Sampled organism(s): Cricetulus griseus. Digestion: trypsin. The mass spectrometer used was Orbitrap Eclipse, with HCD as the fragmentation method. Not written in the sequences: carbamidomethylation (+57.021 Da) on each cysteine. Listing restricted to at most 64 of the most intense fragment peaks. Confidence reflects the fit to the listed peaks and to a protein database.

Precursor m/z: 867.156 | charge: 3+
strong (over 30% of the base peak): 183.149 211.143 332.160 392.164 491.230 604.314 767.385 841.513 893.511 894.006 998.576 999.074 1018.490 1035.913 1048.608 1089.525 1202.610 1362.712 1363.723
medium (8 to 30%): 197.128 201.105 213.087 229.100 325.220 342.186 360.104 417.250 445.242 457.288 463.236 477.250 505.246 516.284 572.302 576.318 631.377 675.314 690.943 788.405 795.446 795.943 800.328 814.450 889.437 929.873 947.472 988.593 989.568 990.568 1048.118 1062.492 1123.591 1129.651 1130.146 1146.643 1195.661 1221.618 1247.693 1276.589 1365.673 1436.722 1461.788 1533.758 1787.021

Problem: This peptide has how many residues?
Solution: 23 residues.

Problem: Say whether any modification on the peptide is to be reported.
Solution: The answer is no.

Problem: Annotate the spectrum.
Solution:
183.149  a2
211.143  b2
325.220  PVK internal
342.186  b3
392.164  PMY internal
477.250  a4
491.230  PMYV internal
505.246  b4
576.318  a5
604.314  b5
631.377  y5
795.446  y14++
795.943  y14++ 13C
814.450  b7
841.513  y7
893.511  y16++
894.006  y16++ 13C
988.593  y8
989.568  y18-H2O++
998.576  y18++
999.074  y18++ 13C
1048.118  y19++
1129.651  y20++
1130.146  y20++ 13C
1146.643  y10
1247.693  y11
1362.712  y12
1363.723  y12 13C
1461.788  y13

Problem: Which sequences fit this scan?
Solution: IPMYVPIPVKVDTGTFPITEIIR (confidence 99%)
Probable co-eluting peptide: SIPAYLAETLYYAMK, charge 2, m/z 867.44; its peaks: y5 675.314, y8 1018.490, y9 1089.525, y10 1202.610, y11 1365.673, y13 1533.758